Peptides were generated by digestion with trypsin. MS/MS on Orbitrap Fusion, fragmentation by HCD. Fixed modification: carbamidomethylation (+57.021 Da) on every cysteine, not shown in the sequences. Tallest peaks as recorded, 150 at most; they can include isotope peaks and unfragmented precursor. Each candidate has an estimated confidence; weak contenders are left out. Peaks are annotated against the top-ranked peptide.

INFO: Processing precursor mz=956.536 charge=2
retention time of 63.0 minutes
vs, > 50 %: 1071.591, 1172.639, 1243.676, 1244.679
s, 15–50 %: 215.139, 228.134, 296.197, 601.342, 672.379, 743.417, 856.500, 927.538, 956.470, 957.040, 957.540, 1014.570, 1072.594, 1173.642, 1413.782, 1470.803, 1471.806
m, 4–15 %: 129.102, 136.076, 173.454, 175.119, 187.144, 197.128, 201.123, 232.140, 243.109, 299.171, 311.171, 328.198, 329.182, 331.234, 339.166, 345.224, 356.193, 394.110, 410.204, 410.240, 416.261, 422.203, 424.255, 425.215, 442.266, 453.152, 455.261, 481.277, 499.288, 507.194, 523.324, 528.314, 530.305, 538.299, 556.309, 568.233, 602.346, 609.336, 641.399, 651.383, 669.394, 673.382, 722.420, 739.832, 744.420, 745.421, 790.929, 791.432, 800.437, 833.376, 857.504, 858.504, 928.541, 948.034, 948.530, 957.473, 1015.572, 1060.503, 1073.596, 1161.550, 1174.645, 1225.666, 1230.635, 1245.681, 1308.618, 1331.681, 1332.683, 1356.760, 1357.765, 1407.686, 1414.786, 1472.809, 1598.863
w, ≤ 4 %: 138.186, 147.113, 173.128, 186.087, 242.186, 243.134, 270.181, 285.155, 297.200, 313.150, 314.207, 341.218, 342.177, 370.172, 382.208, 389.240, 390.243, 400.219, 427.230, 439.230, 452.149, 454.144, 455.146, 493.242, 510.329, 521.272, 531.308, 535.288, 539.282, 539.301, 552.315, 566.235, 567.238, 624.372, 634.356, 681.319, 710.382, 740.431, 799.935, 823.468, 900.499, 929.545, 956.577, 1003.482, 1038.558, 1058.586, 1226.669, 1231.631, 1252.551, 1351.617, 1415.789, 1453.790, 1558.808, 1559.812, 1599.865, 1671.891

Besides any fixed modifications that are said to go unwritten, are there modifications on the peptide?
No modifications to list.

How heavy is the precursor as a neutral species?
Mass (neutral) 1911.057 Da, computed as (m/z − 1.00728) × 2.

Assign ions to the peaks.
* 173.128 = internal TV-CO
* 175.119 = y1
* 186.087 = internal QG
* 187.144 = a2
* 197.128 = b2-H2O
* 201.123 = internal TV
* 215.139 = b2
* 228.134 = internal VQ
* 232.140 = y2
* 243.109 = internal QGG
* 285.155 = internal VQG
* 296.197 = b3-H2O
* 297.200 = b3-H2O isotope
* 299.171 = internal NAL
* 311.171 = internal TVQ-H2O
* 314.207 = b3
* 328.198 = y3-NH3
* 329.182 = internal TVQ
* 342.177 = internal VQGG
* 345.224 = y3
* 356.193 = internal QGGI
* 416.261 = y4
* 424.255 = b4-H2O
* 442.266 = b4
* 481.277 = b5-H2O
* 499.288 = b5
* 528.314 = a6
* 530.305 = y5
* 531.308 = y5 isotope
* 538.299 = b6-H2O
* 539.282 = b6-NH3
* 539.301 = b6-H2O isotope
* 556.309 = b6
* 601.342 = y6
* 602.346 = y6 isotope
* 641.399 = a7
* 651.383 = b7-H2O
* 669.394 = b7
* 672.379 = y7
* 673.382 = y7 isotope
* 722.420 = b8-H2O
* 740.431 = b8
* 743.417 = y8
* 744.420 = y8 isotope
* 745.421 = y8 2nd isotope
* 790.929 = y18-H2O++
* 791.432 = y18-H2O++ isotope
* 799.935 = y18++
* 800.437 = y18++ isotope
* 823.468 = b9-H2O
* 856.500 = y9
* 857.504 = y9 isotope
* 858.504 = y9 2nd isotope
* 927.538 = y10
* 928.541 = y10 isotope
* 929.545 = y10 2nd isotope
* 1014.570 = y11
* 1015.572 = y11 isotope
* 1038.558 = b12-H2O
* 1071.591 = y12
* 1072.594 = y12 isotope
* 1073.596 = y12 2nd isotope
* 1172.639 = y13
* 1173.642 = y13 isotope
* 1174.645 = y13 2nd isotope
* 1225.666 = y14-H2O
* 1226.669 = y14-H2O isotope
* 1243.676 = y14
* 1244.679 = y14 isotope
* 1245.681 = y14 2nd isotope
* 1356.760 = y15
* 1357.765 = y15 isotope
* 1413.782 = y16
* 1414.786 = y16 isotope
* 1415.789 = y16 2nd isotope
* 1453.790 = y17-NH3
* 1470.803 = y17
* 1471.806 = y17 isotope
* 1472.809 = y17 2nd isotope
* 1598.863 = y18
* 1599.865 = y18 isotope

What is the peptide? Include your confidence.
LTVQGGIATGSAIAAANALGR, probability 0.99